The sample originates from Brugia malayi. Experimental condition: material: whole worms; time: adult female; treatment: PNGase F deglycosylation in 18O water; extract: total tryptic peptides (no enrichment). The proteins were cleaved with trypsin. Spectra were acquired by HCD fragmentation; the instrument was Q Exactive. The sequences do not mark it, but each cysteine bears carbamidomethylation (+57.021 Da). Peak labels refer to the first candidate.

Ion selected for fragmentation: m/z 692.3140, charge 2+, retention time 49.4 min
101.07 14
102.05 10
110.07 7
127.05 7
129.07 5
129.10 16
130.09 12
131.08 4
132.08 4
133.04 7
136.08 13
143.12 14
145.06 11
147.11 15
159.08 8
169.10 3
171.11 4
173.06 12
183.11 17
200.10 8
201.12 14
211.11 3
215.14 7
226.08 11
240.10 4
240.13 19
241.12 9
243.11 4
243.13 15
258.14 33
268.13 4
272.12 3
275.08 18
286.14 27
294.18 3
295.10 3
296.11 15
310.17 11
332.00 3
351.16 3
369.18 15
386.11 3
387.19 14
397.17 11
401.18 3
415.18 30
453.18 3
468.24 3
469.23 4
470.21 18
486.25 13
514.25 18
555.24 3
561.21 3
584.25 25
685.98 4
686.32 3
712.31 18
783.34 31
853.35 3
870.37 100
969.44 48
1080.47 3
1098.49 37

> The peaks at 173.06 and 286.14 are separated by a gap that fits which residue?
The gap comes to 113.08. The residue that fits is leucine or isoleucine (L/I), residue mass 113.08.

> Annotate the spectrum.
147.11 → y1 +K
310.17 → y2 +Y
470.21 → y3 +C
584.25 → y4 +N
712.31 → y5 +Q
783.34 → y6 +A
870.37 → y7 +S
969.44 → y8 +V
1098.49 → y9 +E
173.06 → b2 +N[+0.9840]G
286.14 → b3 +I
415.18 → b4 +E
514.25 → b5 +V
129.10 → y1-18
130.09 → y1-17
453.18 → y3-17
853.35 → y7-17
1080.47 → y9-18
268.13 → b3-18
397.17 → b4-18
145.06 → a2
258.14 → a3
387.19 → a4
486.25 → a5
131.08 → int(SA-28)
143.12 → int(GI-28)
159.08 → int(SA)
171.11 → int(GI)
200.10 → int(AQ)
215.14 → int(IE-28)
243.11 → int(QN)
243.13 → int(IE)
275.08 → int(NC)
401.18 → int(SAQN)
101.07 → imm(Q)
102.05 → imm(E)
133.04 → imm(C(cam))
136.08 → imm(Y)

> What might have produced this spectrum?
N[+0.9840]GIEVSAQNCYK
Probability correct: 99%